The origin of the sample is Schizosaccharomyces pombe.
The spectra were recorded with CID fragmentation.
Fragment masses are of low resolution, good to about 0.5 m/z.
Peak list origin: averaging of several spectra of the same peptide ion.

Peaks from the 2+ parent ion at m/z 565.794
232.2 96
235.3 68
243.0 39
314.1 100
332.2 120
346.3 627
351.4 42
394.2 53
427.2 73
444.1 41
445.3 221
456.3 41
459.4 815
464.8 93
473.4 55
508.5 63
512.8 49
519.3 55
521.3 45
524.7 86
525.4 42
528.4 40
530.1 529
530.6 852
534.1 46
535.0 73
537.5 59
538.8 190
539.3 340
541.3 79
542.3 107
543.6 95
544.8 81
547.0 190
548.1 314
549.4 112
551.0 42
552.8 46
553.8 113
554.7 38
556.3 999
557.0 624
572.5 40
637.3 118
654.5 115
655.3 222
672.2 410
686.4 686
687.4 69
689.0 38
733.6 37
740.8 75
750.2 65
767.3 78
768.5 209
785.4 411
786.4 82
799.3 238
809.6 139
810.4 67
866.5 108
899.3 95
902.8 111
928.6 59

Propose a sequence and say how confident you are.
1. DSELNLINGR, firm, 99%

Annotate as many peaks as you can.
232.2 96 y2
235.3 68 ?
243.0 39 ?
314.1 100 b3-H2O
332.2 120 b3
346.3 627 y3
351.4 42 ?
394.2 53 ?
427.2 73 b4-H2O
444.1 41 ?
445.3 221 b4
456.3 41 ?
459.4 815 y4
464.8 93 y8++
473.4 55 ?
508.5 63 y9++
512.8 49 ?
519.3 55 ?
521.3 45 ?
524.7 86 ?
525.4 42 ?
528.4 40 ?
530.1 529 ?
530.6 852 ?
534.1 46 ?
535.0 73 ?
537.5 59 ?
538.8 190 ?
539.3 340 ?
541.3 79 b5-H2O
542.3 107 b5-NH3
543.6 95 ?
544.8 81 ?
547.0 190 ?
548.1 314 ?
549.4 112 ?
551.0 42 ?
552.8 46 ?
553.8 113 ?
554.7 38 ?
556.3 999 precursor-H2O++
557.0 624 ?
572.5 40 y5
637.3 118 ?
654.5 115 b6-H2O
655.3 222 b6-NH3
672.2 410 b6
686.4 686 y6
687.4 69 y6 M+1
689.0 38 ?
733.6 37 ?
740.8 75 ?
750.2 65 ?
767.3 78 b7-H2O
768.5 209 b7-NH3
785.4 411 b7
786.4 82 b7 M+1
799.3 238 y7
809.6 139 ?
810.4 67 ?
866.5 108 ?
899.3 95 b8
902.8 111 ?
928.6 59 ?

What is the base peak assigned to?
The signal at m/z 556.3 corresponds to precursor-H2O++, namely the whole peptide after loss of water.

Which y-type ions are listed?
y2, y3, y4, y5, y6, y7, y8 and y9.

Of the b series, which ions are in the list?
b3, b4, b6, b7 and b8.

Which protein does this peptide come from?
Uncharacterized ABC transporter ATP-binding protein C825.01 (SPCC825.01, Q9USH9), residues 293 to 302.